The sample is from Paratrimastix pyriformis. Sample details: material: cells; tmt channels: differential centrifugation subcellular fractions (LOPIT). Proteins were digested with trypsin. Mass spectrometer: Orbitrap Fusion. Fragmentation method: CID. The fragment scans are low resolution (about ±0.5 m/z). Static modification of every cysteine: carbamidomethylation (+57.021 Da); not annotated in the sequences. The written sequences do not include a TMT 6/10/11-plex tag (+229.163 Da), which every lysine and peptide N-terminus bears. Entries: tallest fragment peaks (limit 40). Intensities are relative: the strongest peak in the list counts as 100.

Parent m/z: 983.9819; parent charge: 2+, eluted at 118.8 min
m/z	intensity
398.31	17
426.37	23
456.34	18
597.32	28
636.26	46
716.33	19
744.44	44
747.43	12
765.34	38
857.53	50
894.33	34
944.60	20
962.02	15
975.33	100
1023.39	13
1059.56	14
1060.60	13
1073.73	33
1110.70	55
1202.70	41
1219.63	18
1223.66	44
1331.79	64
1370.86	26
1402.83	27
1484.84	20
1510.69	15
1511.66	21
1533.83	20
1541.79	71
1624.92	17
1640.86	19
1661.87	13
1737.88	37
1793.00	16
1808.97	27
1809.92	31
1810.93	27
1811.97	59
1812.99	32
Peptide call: PVGNFLSEEEAMQMR
Estimated confidence: 0.99
Mods: only the fixed ones
Elemental formula: C81[13C]4H136N21[15N]O27S2
From protein: Carbamate kinase (PAPYR_6208, A0ABQ8UFR7)
Residues: 133-147
Organism: Paratrimastix pyriformis
Observed mass: 1965.949 Da
Residues whose order the peaks leave open: none
What each peak is:
y5 636.26
y6 765.34
y7 894.33
y8 1023.39
y9 1110.70
y10 1223.66
y11 1370.86
y12 1484.84
y13 1541.79
y14 1640.86
b2 426.37
b4 597.32
b5 744.44
b6 857.53
b7 944.60
b8 1073.73
b9 1202.70
b10 1331.79
b11 1402.83
b12 1533.83
b13 1661.87
b14 1793.00
y6-H2O 747.43
a2 398.31
a5 716.33
precursor-H2O(2+) 975.33